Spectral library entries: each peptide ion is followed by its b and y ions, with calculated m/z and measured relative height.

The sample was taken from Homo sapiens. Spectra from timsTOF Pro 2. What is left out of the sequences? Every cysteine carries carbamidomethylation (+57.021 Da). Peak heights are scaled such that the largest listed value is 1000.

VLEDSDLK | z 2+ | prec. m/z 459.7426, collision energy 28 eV
1. [706.325,1000] y6
2. [577.283,886] y5
3. [819.409,676] y7
4. [462.256,652] y4
5. [260.197,519] y2
6. [772.372,357] b7

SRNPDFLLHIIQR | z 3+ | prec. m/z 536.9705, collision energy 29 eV
1. [333.706,1000] y5^2
2. [540.783,751] b9^2
3. [416.262,729] y3
4. [446.790,625] y7^2
5. [285.635,581] b5^2
6. [358.183,581] b3
7. [472.253,534] b8^2
8. [390.248,531] y6^2
9. [666.405,520] y5
10. [520.324,516] y8^2
11. [683.385,516] y11^2
12. [779.489,505] y6
13. [943.500,422] b8
14. [570.263,415] b5
15. [626.364,347] y10^2
16. [529.346,296] y4
17. [717.331,285] b6
18. [830.416,256] b7
19. [892.573,213] y7

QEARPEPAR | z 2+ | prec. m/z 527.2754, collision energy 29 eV
1. [343.209,1000] y3
2. [485.247,991] b4
3. [879.432,823] b8
4. [569.304,708] y5
5. [711.342,664] b6

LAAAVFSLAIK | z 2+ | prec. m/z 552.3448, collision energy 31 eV
1. [848.524,1000] y8
2. [660.372,871] b7
3. [678.419,676] y6
4. [777.487,659] y7
5. [426.271,577] b5
6. [990.598,518] y10
7. [919.561,453] y9

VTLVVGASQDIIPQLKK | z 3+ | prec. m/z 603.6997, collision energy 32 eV
1. [314.207,1000] b3
2. [275.208,866] y2
3. [613.403,797] y5
4. [839.571,779] y7
5. [541.832,714] y9^2
6. [649.377,709] y12^2
7. [804.988,705] y15^2
8. [388.292,618] y3
9. [585.348,618] y10^2
10. [855.493,576] b9
11. [698.912,521] y13^2
12. [954.598,512] y8
13. [855.512,507] y16^2
14. [413.276,479] b4
15. [512.344,465] b5
16. [726.487,392] y6
17. [1297.747,369] y12
18. [748.446,355] y14^2
19. [620.867,346] y11^2
20. [1169.689,327] y10
21. [1082.657,309] y9

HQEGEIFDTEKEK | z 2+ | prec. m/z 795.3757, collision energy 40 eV
1. [634.341,1000] y5
2. [1195.584,547] y10
3. [276.155,539] y2
4. [694.315,539] b6
5. [956.411,496] b8
6. [452.189,474] b4
7. [581.231,444] b5
8. [395.167,432] b3
9. [841.384,410] b7
10. [1314.596,410] b11
11. [1009.520,406] y8
12. [1186.501,385] b10
13. [533.293,303] y4
14. [749.368,299] y6
15. [1452.685,231] y12
16. [1324.627,226] y11
17. [404.250,184] y3

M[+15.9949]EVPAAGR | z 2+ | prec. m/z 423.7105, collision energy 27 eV
1. [303.178,1000] y3
2. [471.267,927] y5
3. [570.336,896] y6
4. [699.378,890] y7
5. [374.215,812] y4
6. [672.302,461] b7

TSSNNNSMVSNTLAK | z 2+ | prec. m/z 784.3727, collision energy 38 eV
1. [863.466,1000] y8
2. [432.282,953] y4
3. [331.234,922] y3
4. [950.498,828] y9
5. [633.357,781] y6
6. [732.425,758] y7
7. [504.205,680] b5
8. [1064.541,656] y10
9. [546.325,500] y5
10. [1237.511,414] b12
11. [1178.583,406] y11

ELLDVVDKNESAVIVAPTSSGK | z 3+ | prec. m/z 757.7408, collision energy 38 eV
1. [576.299,1000] y6
2. [378.198,722] y4
3. [859.488,668] y9
4. [647.336,648] y7
5. [669.382,572] b6
6. [657.333,546] b12^2
7. [706.867,546] b13^2
8. [746.404,534] y8
9. [1015.044,530] y20^2
10. [513.777,438] b9^2
11. [1026.547,390] b9
12. [621.814,342] b11^2
13. [471.245,323] b4
14. [958.502,303] y19^2
15. [851.455,275] y17^2
16. [958.557,271] y10
17. [763.409,268] b14^2
18. [578.298,262] b10^2
19. [1029.594,262] y11
20. [784.409,252] b7
21. [1313.658,195] b12
22. [1412.727,166] b13

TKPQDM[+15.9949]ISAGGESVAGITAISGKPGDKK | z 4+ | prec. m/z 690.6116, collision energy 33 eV
1. [671.888,1000] y14^2
2. [857.970,986] y18^2
3. [922.000,589] y20^2
4. [636.370,542] y13^2
5. [1102.520,539] b11
6. [544.309,489] y5
7. [829.906,486] b17^2
8. [607.859,468] y12^2
9. [886.481,436] y19^2
10. [1000.579,433] y10
11. [415.707,429] b7^2
12. [830.408,415] b7
13. [551.317,401] y11^2
14. [1231.562,383] b12
15. [965.516,379] y21^2
16. [721.422,372] y15^2
17. [729.425,358] y7
18. [880.430,340] b18^2
19. [929.541,305] y9
20. [988.477,302] b9
21. [717.324,294] b6
22. [523.253,287] b10^2
23. [764.938,280] y16^2
24. [917.440,241] b8
25. [1045.498,241] b10
26. [1342.769,206] y14
27. [816.457,199] y8
28. [1271.732,167] y13
29. [1101.626,149] y11

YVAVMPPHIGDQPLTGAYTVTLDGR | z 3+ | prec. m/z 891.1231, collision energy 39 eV
1. [682.364,1000] y13^2
2. [1054.542,935] y20^2
3. [1120.062,887] y21^2
4. [1205.115,789] y23^2
5. [660.367,652] y6
6. [810.416,614] b15^2
7. [874.445,553] b17^2
8. [1056.035,444] b20^2
9. [263.139,437] b2
10. [334.176,403] b3
11. [561.299,399] y5
12. [759.892,396] b14^2
13. [761.415,365] y7
14. [1266.669,358] y12
15. [1006.016,338] y19^2
16. [654.824,331] b12^2
17. [433.245,317] b4
18. [1308.641,300] b12
19. [1180.582,290] b11
20. [564.285,287] b5
21. [1169.597,212] y22^2
22. [577.296,205] y11^2
23. [1153.585,191] y11
24. [924.479,160] y8
25. [1008.534,160] b9
26. [460.251,154] y4
27. [1052.537,154] y10

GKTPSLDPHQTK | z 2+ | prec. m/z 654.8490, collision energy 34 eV
1. [699.367,1000] b7
2. [287.171,651] b3
3. [513.278,576] y4
4. [725.358,571] y6
5. [838.442,495] y7
6. [1022.527,460] y9
7. [1123.574,455] y10
8. [610.331,344] y5

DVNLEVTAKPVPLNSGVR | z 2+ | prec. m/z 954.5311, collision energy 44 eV
1. [970.520,1000] b9
2. [1066.637,677] y10
3. [842.425,646] b8
4. [571.272,562] b5
5. [670.341,554] b6
6. [938.542,485] y9